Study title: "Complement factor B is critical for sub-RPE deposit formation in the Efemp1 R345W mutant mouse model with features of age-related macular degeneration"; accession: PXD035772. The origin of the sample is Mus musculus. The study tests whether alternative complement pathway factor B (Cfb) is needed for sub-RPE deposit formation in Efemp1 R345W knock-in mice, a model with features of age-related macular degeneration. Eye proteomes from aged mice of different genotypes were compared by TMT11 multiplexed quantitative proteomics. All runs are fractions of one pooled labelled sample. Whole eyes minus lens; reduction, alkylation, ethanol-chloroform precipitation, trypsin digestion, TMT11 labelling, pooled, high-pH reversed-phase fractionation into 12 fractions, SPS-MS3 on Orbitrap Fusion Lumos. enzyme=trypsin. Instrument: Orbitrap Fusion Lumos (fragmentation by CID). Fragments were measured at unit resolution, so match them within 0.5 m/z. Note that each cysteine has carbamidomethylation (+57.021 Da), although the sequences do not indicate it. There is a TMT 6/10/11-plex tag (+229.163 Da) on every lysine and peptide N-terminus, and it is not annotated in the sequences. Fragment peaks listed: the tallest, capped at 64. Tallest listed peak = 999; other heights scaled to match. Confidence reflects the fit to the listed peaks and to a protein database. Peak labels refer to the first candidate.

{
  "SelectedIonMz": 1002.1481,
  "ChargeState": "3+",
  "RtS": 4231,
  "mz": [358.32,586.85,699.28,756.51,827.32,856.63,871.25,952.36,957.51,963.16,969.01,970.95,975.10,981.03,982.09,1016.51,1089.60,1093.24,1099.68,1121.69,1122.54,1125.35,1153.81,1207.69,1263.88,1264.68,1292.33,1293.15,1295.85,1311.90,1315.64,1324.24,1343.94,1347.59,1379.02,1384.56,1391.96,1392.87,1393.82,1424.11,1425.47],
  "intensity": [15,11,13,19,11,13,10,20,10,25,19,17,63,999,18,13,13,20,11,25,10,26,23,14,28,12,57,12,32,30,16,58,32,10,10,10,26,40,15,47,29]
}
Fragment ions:
y28^2+: 1295.85
y29^2+ +G: 1324.24
b22^2+: 1125.35
b23^2+ +G: 1153.81
b27^2+: 1343.94
Top candidate: QGPSGSSGERGPP[+15.9949]GPM[+15.9949]GPP[+15.9949]GLAGPPGESGR (0.20); QGPSGSSGERGPP[+15.9949]GP[+15.9949]MGPP[+15.9949]GLAGPPGESGR (0.05); QGPSGSSGERGP[+15.9949]P[+15.9949]GPMGPP[+15.9949]GLAGPPGESGR (0.05); other (0.70)
The doubt is over which residue is modified.
Precursor neutral mass: 3003.422 Da